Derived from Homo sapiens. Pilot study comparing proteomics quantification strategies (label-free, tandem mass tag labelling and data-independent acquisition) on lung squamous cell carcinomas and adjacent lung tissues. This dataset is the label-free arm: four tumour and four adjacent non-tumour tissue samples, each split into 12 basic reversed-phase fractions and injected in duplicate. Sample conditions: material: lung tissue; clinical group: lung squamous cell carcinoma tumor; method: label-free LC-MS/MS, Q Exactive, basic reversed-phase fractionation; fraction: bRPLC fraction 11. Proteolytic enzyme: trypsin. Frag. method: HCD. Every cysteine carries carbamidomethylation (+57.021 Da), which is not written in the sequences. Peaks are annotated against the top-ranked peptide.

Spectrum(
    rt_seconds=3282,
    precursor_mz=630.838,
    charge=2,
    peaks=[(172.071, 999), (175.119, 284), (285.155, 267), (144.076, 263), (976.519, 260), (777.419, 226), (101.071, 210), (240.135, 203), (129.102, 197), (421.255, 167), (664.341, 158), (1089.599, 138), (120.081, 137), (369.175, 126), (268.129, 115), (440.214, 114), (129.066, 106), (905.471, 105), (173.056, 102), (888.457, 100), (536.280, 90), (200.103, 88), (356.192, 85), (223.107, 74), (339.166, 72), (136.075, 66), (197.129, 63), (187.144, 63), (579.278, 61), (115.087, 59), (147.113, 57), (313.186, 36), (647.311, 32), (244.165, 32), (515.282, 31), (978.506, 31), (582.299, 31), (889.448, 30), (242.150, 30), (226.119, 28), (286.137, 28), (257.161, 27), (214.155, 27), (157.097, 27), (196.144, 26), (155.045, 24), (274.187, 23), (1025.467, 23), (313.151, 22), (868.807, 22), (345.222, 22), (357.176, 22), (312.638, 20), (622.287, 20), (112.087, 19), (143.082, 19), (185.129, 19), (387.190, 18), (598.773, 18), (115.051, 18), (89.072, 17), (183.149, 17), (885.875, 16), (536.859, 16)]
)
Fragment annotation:
- y1 +R, 175.119
- y2 +V, 274.187
- y3 +F, 421.255
- y4 +D, 536.280
- y5 +Q, 664.341
- y6 +L, 777.419
- y8 +AQ, 976.519
- y9 +I, 1089.599
- b1 +[+43.0058]-Q, 172.071
- b2 +I, 285.155
- b3 +A, 356.192
- y5-NH3, 647.311
- y7-NH3, 888.457
- b2-NH3, 268.129
- b3-NH3, 339.166
- a1, 144.076
- a2, 257.161
- int IA, 185.129
- int AQ, 200.103
- int QL-CO, 214.155
- int QL, 242.150
- int IAQ, 313.186
- int LQD, 357.176
- imm. Q, 101.071
- imm. R-NH3, 112.087
- imm. F, 120.081
Top hit: [+43.0058]-QIAQLQDFVR
Assignment confidence: very strong, 99%
Modified residues: carbamylation on the N-terminus; Molecular formula: C55H89N17O17; Protein match: Syntaxin-5 (STX5, Q13190); Residues: 149-158; Protein's organism: Homo sapiens; Observed mass: 1259.661 Da